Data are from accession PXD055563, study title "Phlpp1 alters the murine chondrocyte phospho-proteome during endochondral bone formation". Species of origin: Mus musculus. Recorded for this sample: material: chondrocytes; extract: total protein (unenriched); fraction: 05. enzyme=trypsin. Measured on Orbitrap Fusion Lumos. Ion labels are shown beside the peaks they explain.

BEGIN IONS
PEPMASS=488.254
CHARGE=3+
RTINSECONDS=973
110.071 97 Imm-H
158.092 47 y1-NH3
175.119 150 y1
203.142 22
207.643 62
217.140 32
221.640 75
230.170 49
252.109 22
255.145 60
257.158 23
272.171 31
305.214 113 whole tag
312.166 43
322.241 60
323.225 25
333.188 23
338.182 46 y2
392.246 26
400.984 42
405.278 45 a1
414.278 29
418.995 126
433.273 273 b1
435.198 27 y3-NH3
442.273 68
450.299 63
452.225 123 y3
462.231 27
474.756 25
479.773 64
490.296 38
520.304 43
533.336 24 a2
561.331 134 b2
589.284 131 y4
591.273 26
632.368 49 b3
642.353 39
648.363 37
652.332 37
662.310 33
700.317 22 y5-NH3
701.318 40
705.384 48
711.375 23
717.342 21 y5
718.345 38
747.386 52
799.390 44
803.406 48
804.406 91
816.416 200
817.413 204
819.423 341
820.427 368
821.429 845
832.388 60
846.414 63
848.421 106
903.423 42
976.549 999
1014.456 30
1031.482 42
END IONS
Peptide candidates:
1. [+304.2071]-QQANQHNYR (very high)
PTMs: a TMTpro tag on the N-terminus
Bond coverage: 8 of 8
Source protein: PH-interacting protein (Phip, Q8VDD9)
Taxon: Mus musculus